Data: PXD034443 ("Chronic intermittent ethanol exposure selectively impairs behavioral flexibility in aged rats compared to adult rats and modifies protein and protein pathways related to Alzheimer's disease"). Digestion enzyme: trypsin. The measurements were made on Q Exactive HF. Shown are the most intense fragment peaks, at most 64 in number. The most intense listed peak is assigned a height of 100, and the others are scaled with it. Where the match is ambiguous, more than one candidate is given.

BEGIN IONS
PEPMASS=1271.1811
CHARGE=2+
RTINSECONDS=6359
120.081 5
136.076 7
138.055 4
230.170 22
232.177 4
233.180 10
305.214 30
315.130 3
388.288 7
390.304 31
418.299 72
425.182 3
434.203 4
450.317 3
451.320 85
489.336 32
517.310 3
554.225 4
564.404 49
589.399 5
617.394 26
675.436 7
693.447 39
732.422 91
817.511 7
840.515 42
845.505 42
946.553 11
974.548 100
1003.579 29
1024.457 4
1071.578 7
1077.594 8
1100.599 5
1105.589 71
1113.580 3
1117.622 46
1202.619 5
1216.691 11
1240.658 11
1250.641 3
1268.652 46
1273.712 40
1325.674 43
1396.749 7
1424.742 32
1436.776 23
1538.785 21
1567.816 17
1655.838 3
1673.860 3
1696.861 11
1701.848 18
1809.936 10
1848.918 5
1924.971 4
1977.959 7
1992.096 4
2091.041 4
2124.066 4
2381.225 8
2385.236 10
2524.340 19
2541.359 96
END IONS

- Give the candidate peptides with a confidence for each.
  (+304.21)-IAQDLEMYGVNYFEIK(+304.21) (99%)

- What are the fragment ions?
  Imm-F (120.081); Imm-Y (136.076); cleaved tag (305.214); internal AQD (315.130); a1 (390.304); b1 (418.299); internal NYF (425.182); internal YGVN (434.203); y1 (451.320); b2 (489.336); internal NYFE (554.225); y2 (564.404); a3 (589.399); b3 (617.394); y3-H2O (675.436); y3 (693.447); b4 (732.422); a5 (817.511); y4 (840.515); b5 (845.505); a6 (946.553); b6 (974.548); y5 (1003.579); a7 (1077.594); y6-NH3 (1100.599); b7 (1105.589); y6 (1117.622); y7 (1216.691); a8 (1240.658); b8-H2O (1250.641); b8 (1268.652); y8 (1273.712); b9 (1325.674); a10 (1396.749); b10 (1424.742); y9 (1436.776); b11 (1538.785); y10 (1567.816); a12 (1673.860); y11 (1696.861); b12 (1701.848); y12 (1809.936); b13 (1848.918); y13 (1924.971); b14 (1977.959); b15 (2091.041); y15 (2124.066); p (2541.359)

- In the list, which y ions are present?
  y1, y2, y3, y4, y5, y6, y7, y8, y9, y10, y11, y12, y13 and y15.